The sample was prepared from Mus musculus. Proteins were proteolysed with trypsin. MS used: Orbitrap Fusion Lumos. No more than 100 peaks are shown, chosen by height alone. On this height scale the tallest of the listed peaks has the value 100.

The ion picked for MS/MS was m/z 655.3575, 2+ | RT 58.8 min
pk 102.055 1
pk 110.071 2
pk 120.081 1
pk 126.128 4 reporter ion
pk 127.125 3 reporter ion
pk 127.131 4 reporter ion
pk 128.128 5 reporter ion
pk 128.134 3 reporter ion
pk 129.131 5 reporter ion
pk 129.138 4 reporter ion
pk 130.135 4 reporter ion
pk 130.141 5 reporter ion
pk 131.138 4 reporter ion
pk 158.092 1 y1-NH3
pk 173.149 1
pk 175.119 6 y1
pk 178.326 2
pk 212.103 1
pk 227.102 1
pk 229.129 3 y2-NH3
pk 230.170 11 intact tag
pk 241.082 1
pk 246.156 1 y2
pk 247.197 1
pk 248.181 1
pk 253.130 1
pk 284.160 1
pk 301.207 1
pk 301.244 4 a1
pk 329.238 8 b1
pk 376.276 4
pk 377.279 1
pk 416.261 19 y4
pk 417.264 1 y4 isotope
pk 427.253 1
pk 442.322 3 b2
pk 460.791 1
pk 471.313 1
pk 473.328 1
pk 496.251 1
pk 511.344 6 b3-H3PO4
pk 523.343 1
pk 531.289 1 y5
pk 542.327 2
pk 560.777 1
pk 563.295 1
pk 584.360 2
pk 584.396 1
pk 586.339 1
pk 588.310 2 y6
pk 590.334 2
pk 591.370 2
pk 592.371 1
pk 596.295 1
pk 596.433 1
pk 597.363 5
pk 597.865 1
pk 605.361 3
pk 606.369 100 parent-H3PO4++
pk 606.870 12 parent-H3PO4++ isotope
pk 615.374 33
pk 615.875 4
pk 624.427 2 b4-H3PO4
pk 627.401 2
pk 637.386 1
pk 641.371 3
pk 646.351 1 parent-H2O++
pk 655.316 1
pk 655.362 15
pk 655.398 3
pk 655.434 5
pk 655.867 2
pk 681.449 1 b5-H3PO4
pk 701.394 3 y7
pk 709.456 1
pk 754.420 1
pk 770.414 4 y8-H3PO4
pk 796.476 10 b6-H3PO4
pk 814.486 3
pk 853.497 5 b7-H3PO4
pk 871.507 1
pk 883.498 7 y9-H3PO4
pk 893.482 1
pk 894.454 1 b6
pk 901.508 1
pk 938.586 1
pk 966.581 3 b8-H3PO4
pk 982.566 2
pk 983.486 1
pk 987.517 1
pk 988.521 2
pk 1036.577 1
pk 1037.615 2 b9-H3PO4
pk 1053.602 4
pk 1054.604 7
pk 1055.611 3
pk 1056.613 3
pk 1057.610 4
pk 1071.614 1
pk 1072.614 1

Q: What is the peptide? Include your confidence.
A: (tmt)-VLS(ph)IGDGIAR
ID confidence: 99%

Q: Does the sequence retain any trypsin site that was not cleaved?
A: Missed cleavages: none.

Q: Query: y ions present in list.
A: y1, y2, y4, y5, y6 and y7.

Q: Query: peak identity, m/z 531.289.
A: m/z 531.289 is assigned as y5, that is, the last 5 residues (DGIAR), charge 1+.